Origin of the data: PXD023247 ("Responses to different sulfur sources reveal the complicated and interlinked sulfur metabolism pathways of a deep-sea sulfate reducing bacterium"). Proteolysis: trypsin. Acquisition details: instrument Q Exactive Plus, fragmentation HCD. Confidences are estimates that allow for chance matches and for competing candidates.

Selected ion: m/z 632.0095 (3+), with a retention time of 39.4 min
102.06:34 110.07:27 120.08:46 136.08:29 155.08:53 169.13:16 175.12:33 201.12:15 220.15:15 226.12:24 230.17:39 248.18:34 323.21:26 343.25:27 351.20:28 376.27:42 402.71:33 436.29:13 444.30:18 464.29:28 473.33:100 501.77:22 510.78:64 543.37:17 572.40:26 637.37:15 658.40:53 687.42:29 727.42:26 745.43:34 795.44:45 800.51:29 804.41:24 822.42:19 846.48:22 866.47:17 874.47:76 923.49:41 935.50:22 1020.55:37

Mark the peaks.
- 175.12: y1 +R
- 637.37: y5
- 795.44: y7 +GT
- 866.47: y8 +A
- 923.49: y9 +G
- 1020.55: y10 +P
- 510.78: y10 2+
- 343.25: b1 +[TMT6plex]-I
- 444.30: b2 +T
- 543.37: b3 +V
- 658.40: b4 +D
- 745.43: b5 +S
- 874.47: b6 +E
- 501.77: y10-H2O 2+
- 727.42: b5-H2O
- 846.48: a6
- 155.08: int PG
- 201.12: int TV
- 226.12: int PGA
- 102.06: imm. E
- 120.08: imm. F
- 230.17: intact tag

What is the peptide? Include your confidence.
#1 [TMT6plex]-ITVDSEPGAGTTFTIR - firm

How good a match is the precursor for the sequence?
m/z (calc) = 632.0088; error = +1.1 ppm.

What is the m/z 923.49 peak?
That peak, m/z 923.49, is y9: the last 9 residues (GAGTTFTIR), charge 1+.